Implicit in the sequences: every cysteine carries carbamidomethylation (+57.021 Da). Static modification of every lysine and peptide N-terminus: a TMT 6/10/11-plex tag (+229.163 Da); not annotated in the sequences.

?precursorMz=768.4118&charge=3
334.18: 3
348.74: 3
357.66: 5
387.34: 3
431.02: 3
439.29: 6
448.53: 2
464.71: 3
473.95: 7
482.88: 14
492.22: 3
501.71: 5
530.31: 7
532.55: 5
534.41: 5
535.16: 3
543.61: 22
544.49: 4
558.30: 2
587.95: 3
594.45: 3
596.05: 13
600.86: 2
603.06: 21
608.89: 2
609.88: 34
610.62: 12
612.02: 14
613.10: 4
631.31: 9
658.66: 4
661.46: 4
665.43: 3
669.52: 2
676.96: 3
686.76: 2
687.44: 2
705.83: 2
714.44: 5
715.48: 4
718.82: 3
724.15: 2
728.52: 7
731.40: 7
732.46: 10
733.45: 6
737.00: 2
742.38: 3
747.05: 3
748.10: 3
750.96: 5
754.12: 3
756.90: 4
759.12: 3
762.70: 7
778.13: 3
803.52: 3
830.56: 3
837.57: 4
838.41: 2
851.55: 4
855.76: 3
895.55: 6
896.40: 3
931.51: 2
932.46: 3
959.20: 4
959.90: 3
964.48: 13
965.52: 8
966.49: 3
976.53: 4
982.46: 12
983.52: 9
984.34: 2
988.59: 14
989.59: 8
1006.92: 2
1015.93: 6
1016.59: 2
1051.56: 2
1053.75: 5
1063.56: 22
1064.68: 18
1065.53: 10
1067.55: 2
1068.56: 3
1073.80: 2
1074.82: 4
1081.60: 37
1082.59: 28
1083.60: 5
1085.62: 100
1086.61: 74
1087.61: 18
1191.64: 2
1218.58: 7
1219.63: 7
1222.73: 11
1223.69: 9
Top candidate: GSGVTTYSVHPGTVQSELVR
How sure: 99%
Elemental formula: C97[13C]4H164N27[15N]O33 | Calculated monoisotopic mass: 2302.2120 Da | Intensity explained: 62% | Cleavages seen: 12 of 19 | Observed mass: 2302.214 Da
Labelled peaks: 387.34 -> y3, 530.31 -> b4, 543.61 -> y10++, 603.06 -> y11-H2O++, 609.88 -> b10++, 612.02 -> y11++, 631.31 -> b5, 731.40 -> y6, 732.46 -> b6, 733.45 -> b6 iso1, 830.56 -> y7, 895.55 -> b7, 896.40 -> b7 iso1, 931.51 -> y8, 964.48 -> b8-H2O, 982.46 -> b8, 983.52 -> b8 iso1, 988.59 -> y9, 989.59 -> y9 iso1, 1063.56 -> b9-H2O, 1064.68 -> b9-H2O iso1, 1081.60 -> b9, 1082.59 -> b9 iso1, 1085.62 -> y10, 1086.61 -> y10 iso1, 1218.58 -> b10, 1222.73 -> y11, 1223.69 -> y11 iso1

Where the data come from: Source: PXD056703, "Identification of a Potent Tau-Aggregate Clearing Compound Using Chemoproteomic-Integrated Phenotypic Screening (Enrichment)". Material from Homo sapiens was analysed. Live SH-SY5Y cells treated with probe (5 µM) ± competitor (25 µM) 30 min; lysis, CuAAC click to biotin-azide, MeOH/CHCl3 precipitation, reduction/alkylation, streptavidin enrichment, on-bead trypsin digestion, TMT labelling, fractionation; Orbitrap Fusion Lumos. Conditions of this sample: strain: SH-SY5Y; material: cell lysate; extract: streptavidin enrichment of probe-labelled proteins. Enzyme: trypsin. The instrument in this experiment was Orbitrap Fusion Lumos; ions were fragmented by CID. Low-resolution MS/MS; allow 0.5 m/z on fragment masses.